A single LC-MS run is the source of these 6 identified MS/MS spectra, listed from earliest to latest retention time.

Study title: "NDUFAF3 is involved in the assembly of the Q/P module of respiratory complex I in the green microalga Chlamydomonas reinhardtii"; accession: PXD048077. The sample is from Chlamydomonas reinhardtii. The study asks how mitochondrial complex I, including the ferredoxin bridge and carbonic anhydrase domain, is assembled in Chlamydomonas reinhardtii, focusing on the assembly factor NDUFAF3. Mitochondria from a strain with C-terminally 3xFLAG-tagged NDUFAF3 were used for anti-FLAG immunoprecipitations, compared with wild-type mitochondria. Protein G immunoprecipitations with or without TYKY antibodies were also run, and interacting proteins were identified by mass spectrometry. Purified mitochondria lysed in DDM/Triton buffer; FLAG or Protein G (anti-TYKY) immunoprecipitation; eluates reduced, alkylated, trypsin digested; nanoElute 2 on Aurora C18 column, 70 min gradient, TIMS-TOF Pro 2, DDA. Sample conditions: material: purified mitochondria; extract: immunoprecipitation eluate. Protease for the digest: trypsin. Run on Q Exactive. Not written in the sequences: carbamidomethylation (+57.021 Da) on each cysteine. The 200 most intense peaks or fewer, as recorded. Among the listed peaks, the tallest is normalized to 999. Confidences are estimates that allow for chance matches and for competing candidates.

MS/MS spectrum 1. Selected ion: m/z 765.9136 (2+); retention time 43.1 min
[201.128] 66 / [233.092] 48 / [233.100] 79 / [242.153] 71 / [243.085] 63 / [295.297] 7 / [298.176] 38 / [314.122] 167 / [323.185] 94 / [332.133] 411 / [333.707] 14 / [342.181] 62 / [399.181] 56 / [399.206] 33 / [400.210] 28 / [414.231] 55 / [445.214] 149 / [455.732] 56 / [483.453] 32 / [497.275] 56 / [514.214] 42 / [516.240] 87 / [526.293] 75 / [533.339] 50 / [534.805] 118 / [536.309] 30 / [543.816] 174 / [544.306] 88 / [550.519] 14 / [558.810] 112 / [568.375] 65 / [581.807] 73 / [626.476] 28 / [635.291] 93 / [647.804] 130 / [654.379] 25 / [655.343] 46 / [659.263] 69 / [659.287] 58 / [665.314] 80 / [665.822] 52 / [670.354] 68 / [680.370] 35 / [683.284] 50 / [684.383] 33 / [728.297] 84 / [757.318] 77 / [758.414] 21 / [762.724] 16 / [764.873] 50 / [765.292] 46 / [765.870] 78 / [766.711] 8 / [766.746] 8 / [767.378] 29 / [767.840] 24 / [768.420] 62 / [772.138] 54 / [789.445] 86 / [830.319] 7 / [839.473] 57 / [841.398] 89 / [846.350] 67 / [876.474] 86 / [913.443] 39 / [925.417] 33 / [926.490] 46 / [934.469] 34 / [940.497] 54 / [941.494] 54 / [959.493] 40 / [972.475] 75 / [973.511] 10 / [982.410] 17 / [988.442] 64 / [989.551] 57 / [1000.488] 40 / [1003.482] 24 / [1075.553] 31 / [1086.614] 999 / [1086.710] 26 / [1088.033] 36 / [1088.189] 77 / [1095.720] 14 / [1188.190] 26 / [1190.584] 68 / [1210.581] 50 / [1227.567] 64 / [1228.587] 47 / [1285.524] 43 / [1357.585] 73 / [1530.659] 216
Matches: {"EMAIPISQQTAITK": "high, 90%"}
Mods: none
Mass error: +0.2 ppm
Order taken from the database: E1-A3, T10-K14
Marked peaks: y10 1086.614, b3 332.133, y10²⁺ 543.816, b3-H2O 314.122, b4 445.214, y10-H2O²⁺ 534.805, y8 876.474, y7 789.445, y9 989.551, int. QTAI 414.231, y5 533.339, a2 233.092, b6 655.343, int. PIS 298.176

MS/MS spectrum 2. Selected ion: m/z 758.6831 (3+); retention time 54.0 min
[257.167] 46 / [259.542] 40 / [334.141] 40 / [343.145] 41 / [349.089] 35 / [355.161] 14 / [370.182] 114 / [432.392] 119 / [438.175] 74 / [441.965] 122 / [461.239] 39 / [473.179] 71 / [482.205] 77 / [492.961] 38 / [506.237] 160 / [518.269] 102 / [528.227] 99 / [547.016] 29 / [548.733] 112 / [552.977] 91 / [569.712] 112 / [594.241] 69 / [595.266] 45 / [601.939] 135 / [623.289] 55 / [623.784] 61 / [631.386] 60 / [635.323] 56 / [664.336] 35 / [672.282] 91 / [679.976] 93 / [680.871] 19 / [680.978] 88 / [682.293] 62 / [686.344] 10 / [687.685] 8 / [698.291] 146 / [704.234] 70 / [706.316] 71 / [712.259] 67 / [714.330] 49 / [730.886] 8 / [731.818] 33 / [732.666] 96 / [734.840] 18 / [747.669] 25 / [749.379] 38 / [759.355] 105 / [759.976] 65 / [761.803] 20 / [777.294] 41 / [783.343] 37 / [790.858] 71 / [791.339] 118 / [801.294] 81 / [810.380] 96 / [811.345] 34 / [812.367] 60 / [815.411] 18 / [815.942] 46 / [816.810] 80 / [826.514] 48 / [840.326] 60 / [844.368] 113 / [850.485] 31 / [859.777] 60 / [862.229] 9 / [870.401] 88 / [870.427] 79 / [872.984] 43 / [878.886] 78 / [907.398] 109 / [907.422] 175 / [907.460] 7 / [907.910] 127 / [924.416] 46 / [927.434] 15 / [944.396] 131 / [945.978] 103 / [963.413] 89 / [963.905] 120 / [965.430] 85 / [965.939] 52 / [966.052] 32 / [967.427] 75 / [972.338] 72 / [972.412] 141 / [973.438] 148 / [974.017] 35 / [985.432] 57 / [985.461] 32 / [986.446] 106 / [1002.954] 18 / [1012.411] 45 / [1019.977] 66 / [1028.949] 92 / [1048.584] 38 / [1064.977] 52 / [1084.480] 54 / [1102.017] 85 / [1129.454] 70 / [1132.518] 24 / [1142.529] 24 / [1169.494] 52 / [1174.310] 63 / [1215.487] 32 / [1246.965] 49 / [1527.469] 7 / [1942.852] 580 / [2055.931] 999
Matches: {"AFIEGGTHNTNFDGVCFYPK": "very high, 99%"}
Mods: only the fixed ones
Mass error: +2.8 ppm
Order taken from the database: G6-N9, G14-V15, C16-K20
Marked peaks: y18 2055.931, y17 1942.852, b10-NH3²⁺ 506.237, y13-NH3²⁺ 791.339, y16²⁺ 907.398, b5 518.269, y17-NH3²⁺ 963.413, y19²⁺ 1102.017, y7 870.427, y15²⁺ 878.886, y8-H2O 967.427, y13-H2O²⁺ 790.858, y10²⁺ 623.784, y8 985.432, y5 714.330, b4 461.239, b11 1142.529, y9 1132.518, b9 927.434

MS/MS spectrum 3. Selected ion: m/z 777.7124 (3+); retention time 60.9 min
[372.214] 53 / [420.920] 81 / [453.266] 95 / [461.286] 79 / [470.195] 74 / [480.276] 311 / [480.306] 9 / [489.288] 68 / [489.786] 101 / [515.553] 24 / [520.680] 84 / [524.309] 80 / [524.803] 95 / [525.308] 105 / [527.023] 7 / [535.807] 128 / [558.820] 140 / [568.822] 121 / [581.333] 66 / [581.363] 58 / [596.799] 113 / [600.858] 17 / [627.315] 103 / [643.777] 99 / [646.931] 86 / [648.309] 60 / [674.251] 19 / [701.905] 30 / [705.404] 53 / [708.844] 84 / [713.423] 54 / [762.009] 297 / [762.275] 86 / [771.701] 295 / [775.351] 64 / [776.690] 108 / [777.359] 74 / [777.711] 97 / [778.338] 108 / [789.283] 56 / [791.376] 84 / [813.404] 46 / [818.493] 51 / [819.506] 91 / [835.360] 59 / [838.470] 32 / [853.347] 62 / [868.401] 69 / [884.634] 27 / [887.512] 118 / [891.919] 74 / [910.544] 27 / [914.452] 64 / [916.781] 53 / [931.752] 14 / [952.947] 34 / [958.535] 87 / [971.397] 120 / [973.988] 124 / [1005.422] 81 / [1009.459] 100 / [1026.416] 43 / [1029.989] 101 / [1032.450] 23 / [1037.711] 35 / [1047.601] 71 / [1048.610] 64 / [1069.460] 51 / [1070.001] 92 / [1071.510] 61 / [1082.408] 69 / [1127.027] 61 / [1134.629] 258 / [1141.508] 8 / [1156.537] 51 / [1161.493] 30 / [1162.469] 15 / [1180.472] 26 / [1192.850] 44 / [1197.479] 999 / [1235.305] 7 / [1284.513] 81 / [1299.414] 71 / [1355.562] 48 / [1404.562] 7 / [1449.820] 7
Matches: {"HPLIFPLSAASPECSAEDAYR": "high, 90%"}
Mods: only the fixed ones
Mass error: +6.5 ppm
Order taken from the database: H1-I4, F5-P6, P12-E13, C14-R21
Marked peaks: y10 1197.479, prec-H2O³⁺ 771.701, b11 1134.629, b11-H2O²⁺ 558.820, y8 971.397, b8-H2O 887.512, prec³⁺ 777.711, b8²⁺ 453.266, b20-H2O²⁺ 1070.001, b9-H2O 958.535, y11 1284.513, b10²⁺ 524.309, b4 461.286, b10 1047.601, y9-H2O 1082.408, b10 isotope 1048.610, b6 705.404, b7 818.493, y12 1355.562, b18-H2O²⁺ 952.947, y10-NH3 1180.472

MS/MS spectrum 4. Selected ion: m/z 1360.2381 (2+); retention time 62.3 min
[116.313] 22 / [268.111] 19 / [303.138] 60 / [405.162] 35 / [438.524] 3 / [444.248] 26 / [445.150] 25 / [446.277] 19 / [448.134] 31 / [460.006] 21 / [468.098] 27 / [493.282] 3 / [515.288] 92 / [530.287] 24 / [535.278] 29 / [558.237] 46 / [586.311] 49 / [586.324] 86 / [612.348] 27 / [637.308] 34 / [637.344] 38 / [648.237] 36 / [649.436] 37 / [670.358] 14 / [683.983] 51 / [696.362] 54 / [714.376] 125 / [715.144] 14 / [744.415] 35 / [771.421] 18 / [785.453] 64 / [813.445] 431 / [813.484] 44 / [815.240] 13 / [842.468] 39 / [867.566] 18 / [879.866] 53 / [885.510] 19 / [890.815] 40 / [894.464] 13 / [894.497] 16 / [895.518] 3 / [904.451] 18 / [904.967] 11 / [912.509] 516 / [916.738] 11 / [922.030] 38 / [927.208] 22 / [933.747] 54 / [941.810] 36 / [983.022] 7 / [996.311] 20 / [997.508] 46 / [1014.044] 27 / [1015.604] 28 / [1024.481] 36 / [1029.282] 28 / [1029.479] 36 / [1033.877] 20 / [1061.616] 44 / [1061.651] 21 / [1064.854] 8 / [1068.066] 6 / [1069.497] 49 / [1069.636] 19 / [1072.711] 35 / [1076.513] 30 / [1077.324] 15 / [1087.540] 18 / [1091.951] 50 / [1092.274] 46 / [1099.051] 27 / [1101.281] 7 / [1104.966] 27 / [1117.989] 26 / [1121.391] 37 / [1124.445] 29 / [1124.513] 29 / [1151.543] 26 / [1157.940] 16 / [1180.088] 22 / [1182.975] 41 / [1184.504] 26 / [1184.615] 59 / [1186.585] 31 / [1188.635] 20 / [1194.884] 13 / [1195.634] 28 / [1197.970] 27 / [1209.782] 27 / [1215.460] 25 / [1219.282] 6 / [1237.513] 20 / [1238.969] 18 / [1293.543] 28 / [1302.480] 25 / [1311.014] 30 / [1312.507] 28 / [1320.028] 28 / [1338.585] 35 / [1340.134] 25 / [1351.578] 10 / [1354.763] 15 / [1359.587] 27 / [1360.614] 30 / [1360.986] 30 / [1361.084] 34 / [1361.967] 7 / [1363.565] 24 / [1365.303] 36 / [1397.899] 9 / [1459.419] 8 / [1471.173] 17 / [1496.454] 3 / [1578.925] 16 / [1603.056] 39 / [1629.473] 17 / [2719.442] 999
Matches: {"SGSIVAAGAVVPPNTTIPSGQVWAGSPAK": "high, 90%"}
Mods: none
Mass error: +10.1 ppm
Order taken from the database: S1-V5, G8-A9, P12-I17, S19-W23, A24-K29
Marked peaks: prec 2719.442, b11 912.509, b10 813.445, b9 714.376, b6 515.288, b7 586.324, a10 785.453, y12 1184.615, b9-H2O 696.362, b5 444.248, y6 530.287, y11 1087.540, y18²⁺ 904.451, b11-H2O 894.497

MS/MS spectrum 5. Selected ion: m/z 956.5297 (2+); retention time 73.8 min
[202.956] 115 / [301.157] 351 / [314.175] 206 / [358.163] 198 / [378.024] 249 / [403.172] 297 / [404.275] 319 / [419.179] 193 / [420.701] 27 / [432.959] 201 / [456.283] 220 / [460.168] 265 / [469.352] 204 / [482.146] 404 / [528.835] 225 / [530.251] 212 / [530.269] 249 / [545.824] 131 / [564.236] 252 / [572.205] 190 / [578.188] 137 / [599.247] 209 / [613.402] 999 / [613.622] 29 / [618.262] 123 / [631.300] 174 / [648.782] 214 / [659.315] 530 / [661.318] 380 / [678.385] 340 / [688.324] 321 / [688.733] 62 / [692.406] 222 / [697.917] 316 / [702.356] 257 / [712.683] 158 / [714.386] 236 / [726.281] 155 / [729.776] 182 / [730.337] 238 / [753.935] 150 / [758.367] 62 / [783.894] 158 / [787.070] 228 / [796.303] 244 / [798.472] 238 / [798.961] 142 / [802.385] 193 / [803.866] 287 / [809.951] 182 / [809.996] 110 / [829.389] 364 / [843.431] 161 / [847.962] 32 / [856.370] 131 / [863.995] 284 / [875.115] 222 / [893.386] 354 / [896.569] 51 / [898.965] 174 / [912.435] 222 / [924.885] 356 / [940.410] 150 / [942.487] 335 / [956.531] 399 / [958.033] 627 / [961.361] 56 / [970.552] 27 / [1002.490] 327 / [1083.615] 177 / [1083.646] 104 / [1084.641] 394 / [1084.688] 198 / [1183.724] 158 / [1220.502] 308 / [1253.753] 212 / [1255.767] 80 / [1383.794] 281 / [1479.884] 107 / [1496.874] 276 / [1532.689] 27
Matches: {"ADMVIEAVIEDIPLKQK": "high, 90%"}
Mods: none
Mass error: +3.2 ppm
Order taken from the database: A1-I5, E10-I12, P13-K17
Marked peaks: y5 613.402, b6 659.315, prec²⁺ 956.531, b9 942.487, b5 530.269, b7 730.337, y11 1253.753, y9 1083.646, y8 970.552

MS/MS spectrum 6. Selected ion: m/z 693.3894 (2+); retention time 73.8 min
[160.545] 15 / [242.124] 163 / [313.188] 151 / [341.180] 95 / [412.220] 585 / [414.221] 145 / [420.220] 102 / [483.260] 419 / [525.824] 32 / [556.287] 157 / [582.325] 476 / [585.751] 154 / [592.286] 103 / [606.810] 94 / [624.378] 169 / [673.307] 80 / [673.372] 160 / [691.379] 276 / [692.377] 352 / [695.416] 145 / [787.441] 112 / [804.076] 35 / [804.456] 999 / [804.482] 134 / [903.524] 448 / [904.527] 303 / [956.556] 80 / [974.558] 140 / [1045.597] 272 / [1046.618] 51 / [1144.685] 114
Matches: {"[+42.0106]-AQVAAVIVATSTGR": "very high, 99%"}
Mods: acetylation on the N-terminus
Mass error: -2.3 ppm
Order taken from the database: A1-Q2, V8-T10, S11-R14
Marked peaks: y8 804.456, b4 412.220, b6 582.325, y9 903.524, b5 483.260, y9 isotope 904.527, y7 691.379, y11 1045.597, y7-H2O 673.372, a3 313.188, b7 695.416, y10 974.558, y12 1144.685, y8-NH3 787.441, y4 420.220, b3 341.180, y10-H2O 956.556